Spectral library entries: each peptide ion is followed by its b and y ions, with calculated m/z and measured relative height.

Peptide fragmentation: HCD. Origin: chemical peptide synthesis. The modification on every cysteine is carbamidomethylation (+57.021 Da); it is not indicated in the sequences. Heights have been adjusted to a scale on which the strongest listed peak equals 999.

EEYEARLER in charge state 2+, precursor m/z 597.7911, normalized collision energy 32
175.119	619	y1
259.092	420	b2
304.162	90	y2
322.696	699	y5++
387.217	180	y6++
417.246	230	y3
468.749	999	y7++
533.270	879	y8++
644.384	40	y5
778.337	110	b6
891.421	80	b7
936.490	40	y7
1020.463	230	b8

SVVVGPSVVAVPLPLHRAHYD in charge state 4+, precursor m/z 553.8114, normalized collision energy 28
134.045	30	y1
187.108	200	b2
286.176	120	b3
297.108	10	y2
385.245	50	b4
406.884	80	y10+++
439.907	20	y11+++
442.266	40	b5
504.754	380	y8++
539.319	40	b6
561.296	40	y9++
590.993	110	y16+++
609.823	999	y10++
610.000	40	y17+++
626.351	50	b7
643.023	10	y18+++
659.357	220	y11++
661.305	20	y5
676.046	20	y19+++
694.875	370	y12++
725.419	70	b8
744.410	250	y13++
793.944	40	y14++
798.364	30	y6
824.488	20	b9
837.460	30	y15++
895.525	40	b10
914.497	90	y17++
1008.501	110	y8
1218.638	40	y10

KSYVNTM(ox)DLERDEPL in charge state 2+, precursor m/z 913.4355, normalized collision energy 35
216.134	306	b2
229.155	999	y2
379.198	253	b3
478.266	293	b4
592.309	67	b5
629.325	253	y5
734.840	67	b12++
758.368	293	y6
799.362	213	b13++
871.452	626	y7
986.479	400	y8
1133.514	120	y9
1234.562	120	y10
1348.605	226	y11
1447.673	80	y12

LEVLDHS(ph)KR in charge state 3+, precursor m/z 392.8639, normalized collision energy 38
175.119	999	y1
243.134	340	b2
303.214	549	y2
361.653	40	y5++
418.195	50	y6++
470.212	60	y3
722.298	40	y5
835.382	20	y6

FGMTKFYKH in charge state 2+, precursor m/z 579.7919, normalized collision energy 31
156.077	999	y1
205.097	80	b2
284.172	30	y2
336.138	30	b3
412.227	40	y6++
437.185	40	b4
447.235	30	y3
477.747	60	y7++
506.258	150	y8++
565.280	40	b5
594.303	80	y4
712.349	100	b6
722.398	60	y5
823.446	100	y6
875.412	110	b7
954.487	20	y7
1003.507	120	b8
1011.508	40	y8

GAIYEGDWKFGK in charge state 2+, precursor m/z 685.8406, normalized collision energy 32
129.066	80	b2
147.113	90	y1
204.134	250	y2
242.150	839	b3
351.203	490	y3
405.213	70	b4
419.216	30	y7++
479.298	300	y4
483.738	50	y8++
534.256	40	b5
565.269	420	y9++
621.811	130	y10++
657.330	30	y11++
665.377	509	y5
706.304	20	b7
780.404	110	y6
837.425	999	y7
892.384	20	b8
966.468	899	y8
1129.531	989	y9
1167.547	40	b10
1224.568	20	b11
1242.615	70	y10

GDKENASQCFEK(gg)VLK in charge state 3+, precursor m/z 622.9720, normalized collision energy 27
147.113	599	y1
173.056	60	b2
260.197	380	y2
272.622	10	b5++
301.151	60	b3
301.205	10	y4++
308.140	80	b6++
351.656	120	b7++
359.265	240	y3
365.727	20	y5++
415.686	120	b8++
430.193	140	b4
439.261	160	y6++
495.701	180	b9++
519.276	390	y7++
544.236	220	b5
569.235	30	b10++
583.305	110	y8++
601.403	569	y4
615.273	599	b6
626.821	140	y9++
633.756	20	b11++
662.340	80	y10++
702.305	340	b7
730.446	879	y5
754.825	100	b12++
783.883	70	y12++
804.360	130	b13++
830.364	360	b8
847.930	90	y13++
860.902	100	b14++
877.514	999	y6
990.395	130	b9
1037.545	959	y7
1137.463	40	b10
1165.603	120	y8
1252.635	30	y9
1266.505	60	b11

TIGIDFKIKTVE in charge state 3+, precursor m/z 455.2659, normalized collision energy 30
148.060	300	y1
215.139	230	b2
247.129	130	y2
272.160	20	b3
348.177	40	y3
359.229	40	y6++
432.763	270	y7++
476.271	150	y4
490.277	210	y8++
546.819	40	y9++
575.329	999	y10++
589.356	220	y5
631.871	100	y11++
717.451	190	y6
864.519	110	y7
979.546	180	y8

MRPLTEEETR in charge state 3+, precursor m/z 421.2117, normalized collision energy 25
175.119	310	y1
249.646	20	b4++
267.630	20	y4++
276.167	470	y2
288.149	220	b2
300.170	290	b5++
332.151	20	y5++
364.692	80	b6++
405.209	569	y3
429.213	30	b7++
439.217	20	y7++
487.743	60	y8++
498.286	769	b4
534.252	999	y4
565.794	130	y9++
599.333	400	b5
663.294	599	y5
728.376	370	b6
764.342	110	y6
857.419	70	b7

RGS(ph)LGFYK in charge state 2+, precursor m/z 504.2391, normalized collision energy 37
147.113	999	y1
214.130	150	b2
310.176	599	y2
381.128	80	b3
457.245	50	y3
494.212	40	b4
514.266	50	y4
551.234	460	b5
627.350	40	y5
698.302	340	b6
861.365	30	b7

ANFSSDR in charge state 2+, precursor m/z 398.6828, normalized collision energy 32
175.119	659	y1
186.087	460	b2
290.146	60	y2
306.143	20	y5++
333.156	30	b3
377.178	639	y3
464.210	989	y4
611.278	999	y5
725.321	90	y6

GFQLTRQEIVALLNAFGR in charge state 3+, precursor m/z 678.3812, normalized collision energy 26
175.119	20	y1
205.097	20	b2
232.140	100	y2
333.156	80	b3
339.190	20	y6++
379.209	250	y3
395.732	70	y7++
446.240	20	b4
450.246	170	y4
480.749	230	b8++
537.291	579	b9++
564.289	999	y5
586.825	500	b10++
622.343	909	b11++
677.373	859	y6
678.885	350	b12++
703.389	50	b6
735.427	80	b13++
743.928	20	y13++
790.457	500	y7
794.452	80	y14++
827.967	150	b15++
831.447	20	b7
850.994	140	y15++
861.494	629	y8
915.023	110	y16++
1073.574	330	b9
1172.642	110	b10
1243.679	190	b11

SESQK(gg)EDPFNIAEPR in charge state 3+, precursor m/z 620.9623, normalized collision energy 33
175.119	120	y1
217.082	340	b2
272.172	709	y2
304.114	50	b3
401.214	130	y3
459.694	20	b7++
472.251	999	y4
585.336	450	y5
674.310	60	b5
699.378	719	y6
715.357	60	y11++
803.353	50	b6
846.447	130	y7
918.380	160	b7
943.500	310	y8
1058.526	100	y9
1162.501	50	b9
1187.569	190	y10
1276.544	40	b10
1429.707	30	y11

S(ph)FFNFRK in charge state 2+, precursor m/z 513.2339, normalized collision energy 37
147.113	220	y1
282.666	30	y4++
303.214	70	y2
315.074	20	b2
356.200	130	y5++
429.735	50	y6++
450.282	240	y3
564.325	999	y4
711.394	599	y5
858.462	100	y6